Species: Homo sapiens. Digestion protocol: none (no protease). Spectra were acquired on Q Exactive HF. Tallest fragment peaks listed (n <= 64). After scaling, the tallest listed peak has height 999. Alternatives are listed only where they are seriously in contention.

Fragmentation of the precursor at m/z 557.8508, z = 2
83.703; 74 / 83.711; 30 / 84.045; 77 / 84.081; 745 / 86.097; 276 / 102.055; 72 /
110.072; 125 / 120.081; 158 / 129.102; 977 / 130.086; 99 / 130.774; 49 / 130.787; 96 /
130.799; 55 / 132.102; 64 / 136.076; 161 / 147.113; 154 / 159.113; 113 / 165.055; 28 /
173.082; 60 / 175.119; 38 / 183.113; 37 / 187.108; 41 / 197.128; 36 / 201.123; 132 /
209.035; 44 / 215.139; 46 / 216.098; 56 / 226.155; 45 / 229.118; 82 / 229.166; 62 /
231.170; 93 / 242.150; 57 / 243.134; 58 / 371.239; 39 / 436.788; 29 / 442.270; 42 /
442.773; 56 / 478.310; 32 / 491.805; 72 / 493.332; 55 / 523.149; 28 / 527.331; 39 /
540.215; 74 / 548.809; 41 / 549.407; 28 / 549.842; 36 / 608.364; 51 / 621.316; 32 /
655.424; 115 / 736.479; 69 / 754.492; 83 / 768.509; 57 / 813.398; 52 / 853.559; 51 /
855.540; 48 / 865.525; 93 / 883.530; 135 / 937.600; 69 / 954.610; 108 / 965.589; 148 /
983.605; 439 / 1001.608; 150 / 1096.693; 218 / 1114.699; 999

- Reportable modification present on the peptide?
  No, none to report.

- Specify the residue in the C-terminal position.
  L/I = leucine or isoleucine.

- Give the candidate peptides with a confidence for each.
  ELRKKLSQL
Chance of being right: 0.99

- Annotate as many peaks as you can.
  {"132.102": "y1", "436.788": "y7²⁺", "493.332": "y8²⁺", "243.134": "b2", "527.331": "b4", "655.424": "b5", "768.509": "b6", "855.540": "b7", "983.605": "b8", "242.150": "y2-H2O", "442.270": "y4-H2O", "965.589": "b8-H2O", "102.055": "a1", "215.139": "a2", "371.239": "a3", "1114.699": "p", "84.045": "Imm-E-H2O", "84.081": "Imm-K-NH3", "86.097": "Imm-L/I"}

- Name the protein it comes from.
  RNA-binding protein 27 (RBM27, Q9P2N5), residues 921 to 929.

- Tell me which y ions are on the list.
  y1, y7 and y8.